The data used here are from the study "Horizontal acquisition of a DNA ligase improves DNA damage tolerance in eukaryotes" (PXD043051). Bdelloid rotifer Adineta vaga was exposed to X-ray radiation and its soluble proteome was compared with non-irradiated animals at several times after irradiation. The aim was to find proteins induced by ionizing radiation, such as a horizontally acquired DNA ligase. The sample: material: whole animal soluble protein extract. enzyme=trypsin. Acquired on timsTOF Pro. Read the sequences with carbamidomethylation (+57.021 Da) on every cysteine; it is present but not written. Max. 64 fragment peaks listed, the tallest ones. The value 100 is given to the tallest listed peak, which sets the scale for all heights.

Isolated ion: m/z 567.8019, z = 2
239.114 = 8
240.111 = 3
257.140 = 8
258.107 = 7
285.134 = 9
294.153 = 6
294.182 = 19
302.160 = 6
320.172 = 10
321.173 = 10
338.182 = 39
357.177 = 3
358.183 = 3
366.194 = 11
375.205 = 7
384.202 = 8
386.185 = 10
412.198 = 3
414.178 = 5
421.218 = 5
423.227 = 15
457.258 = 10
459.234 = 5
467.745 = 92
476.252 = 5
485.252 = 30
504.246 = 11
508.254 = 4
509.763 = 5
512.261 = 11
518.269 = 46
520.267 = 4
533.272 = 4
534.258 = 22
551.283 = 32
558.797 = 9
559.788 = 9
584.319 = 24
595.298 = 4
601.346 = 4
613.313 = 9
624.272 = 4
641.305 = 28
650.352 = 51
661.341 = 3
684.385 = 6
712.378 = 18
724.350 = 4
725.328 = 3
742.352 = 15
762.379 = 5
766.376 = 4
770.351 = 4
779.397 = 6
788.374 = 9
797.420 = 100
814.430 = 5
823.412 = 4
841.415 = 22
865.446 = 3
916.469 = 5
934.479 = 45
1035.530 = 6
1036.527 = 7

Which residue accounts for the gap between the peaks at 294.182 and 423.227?
Gap 129.045: glutamate (E), residue mass 129.043.

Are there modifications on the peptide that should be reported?
No reportable modification.

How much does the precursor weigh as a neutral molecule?
Applying (m/z − 1.00728) × 2 yields 1133.589 Da.

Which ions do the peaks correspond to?
294.182 y2 +FK
423.227 y3 +E
551.283 y4 +Q
650.352 y5 +V
797.420 y6 +F
934.479 y7 +H
467.745 y7^2+
1035.530 y8 +T
518.269 y8^2+
338.182 b3 +VTH
485.252 b4 +F
584.319 b5 +V
712.378 b6 +Q
841.415 b7 +E
421.218 b7^2+
533.272 y4-H2O
534.258 y4-NH3
916.469 y7-H2O
459.234 y7-NH3^2+
320.172 b3-H2O
823.412 b7-H2O
457.258 a4
684.385 a6
558.797 p-H2O^2+
239.114 internal TH
257.140 internal HF-CO
258.107 internal QE
285.134 internal HF
357.177 internal VQE
375.205 internal FVQ
384.202 internal HFV
386.185 internal THF
504.246 internal FVQE
512.261 internal HFVQ
1036.527 y8 13C

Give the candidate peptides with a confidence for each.
- VTHFVQEFK (prob. 99%)

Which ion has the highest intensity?
m/z 797.420 represents y6, namely the last 6 residues (FVQEFK), charge 1+.

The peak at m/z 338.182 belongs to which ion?
m/z 338.182: b3, the first 3 residues (VTH), charge 1+.